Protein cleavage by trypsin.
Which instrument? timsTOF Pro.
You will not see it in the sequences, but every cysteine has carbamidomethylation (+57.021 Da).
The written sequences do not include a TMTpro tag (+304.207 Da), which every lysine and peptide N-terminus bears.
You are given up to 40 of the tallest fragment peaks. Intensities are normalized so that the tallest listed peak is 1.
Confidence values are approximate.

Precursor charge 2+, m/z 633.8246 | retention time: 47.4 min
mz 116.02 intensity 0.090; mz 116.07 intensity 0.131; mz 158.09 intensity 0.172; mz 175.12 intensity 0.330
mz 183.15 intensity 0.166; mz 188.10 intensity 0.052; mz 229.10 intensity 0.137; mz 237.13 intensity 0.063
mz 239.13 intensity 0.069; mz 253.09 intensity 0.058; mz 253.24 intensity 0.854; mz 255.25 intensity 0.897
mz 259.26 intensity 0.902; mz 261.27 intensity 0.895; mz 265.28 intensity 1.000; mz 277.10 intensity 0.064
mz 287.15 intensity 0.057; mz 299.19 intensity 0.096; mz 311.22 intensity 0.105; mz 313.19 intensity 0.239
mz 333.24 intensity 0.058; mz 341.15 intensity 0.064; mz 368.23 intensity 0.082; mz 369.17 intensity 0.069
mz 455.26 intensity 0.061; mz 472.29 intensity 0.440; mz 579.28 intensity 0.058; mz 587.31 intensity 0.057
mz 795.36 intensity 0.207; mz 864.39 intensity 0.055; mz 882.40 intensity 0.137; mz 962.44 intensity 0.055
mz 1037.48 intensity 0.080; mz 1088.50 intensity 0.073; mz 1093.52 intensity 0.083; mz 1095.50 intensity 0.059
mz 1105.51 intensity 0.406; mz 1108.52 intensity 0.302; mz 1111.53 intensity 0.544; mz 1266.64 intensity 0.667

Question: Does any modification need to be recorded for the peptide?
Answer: Negative.

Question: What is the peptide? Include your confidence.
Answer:
1. CNTDSPLR (0.99)

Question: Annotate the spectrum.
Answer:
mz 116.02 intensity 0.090 [unknown]; mz 116.07 intensity 0.131 [unknown]; mz 158.09 intensity 0.172 [y1-NH3+]; mz 175.12 intensity 0.330 [y1+]
mz 183.15 intensity 0.166 [unknown]; mz 188.10 intensity 0.052 [unknown]; mz 229.10 intensity 0.137 [unknown]; mz 237.13 intensity 0.063 [unknown]
mz 239.13 intensity 0.069 [unknown]; mz 253.09 intensity 0.058 [unknown]; mz 253.24 intensity 0.854 [unknown]; mz 255.25 intensity 0.897 [unknown]
mz 259.26 intensity 0.902 [unknown]; mz 261.27 intensity 0.895 [unknown]; mz 265.28 intensity 1.000 [unknown]; mz 277.10 intensity 0.064 [unknown]
mz 287.15 intensity 0.057 [unknown]; mz 299.19 intensity 0.096 [unknown]; mz 311.22 intensity 0.105 [unknown]; mz 313.19 intensity 0.239 [unknown]
mz 333.24 intensity 0.058 [unknown]; mz 341.15 intensity 0.064 [unknown]; mz 368.23 intensity 0.082 [y3-NH3+]; mz 369.17 intensity 0.069 [unknown]
mz 455.26 intensity 0.061 [y4-NH3+]; mz 472.29 intensity 0.440 [y4+]; mz 579.28 intensity 0.058 [b2+]; mz 587.31 intensity 0.057 [y5+]
mz 795.36 intensity 0.207 [b4+]; mz 864.39 intensity 0.055 [b5-H2O+]; mz 882.40 intensity 0.137 [b5+]; mz 962.44 intensity 0.055 [unknown]
mz 1037.48 intensity 0.080 [unknown]; mz 1088.50 intensity 0.073 [unknown]; mz 1093.52 intensity 0.083 [unknown]; mz 1095.50 intensity 0.059 [unknown]
mz 1105.51 intensity 0.406 [unknown]; mz 1108.52 intensity 0.302 [unknown]; mz 1111.53 intensity 0.544 [unknown]; mz 1266.64 intensity 0.667 [precursor+]

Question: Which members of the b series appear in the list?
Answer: b2, b4 and b5.

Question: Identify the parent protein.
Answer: Small ribosomal subunit protein uS2 (Rpsa, P38982), residues 148 to 155; number of other genes with the same peptide: 3.

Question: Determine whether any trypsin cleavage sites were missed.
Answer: None.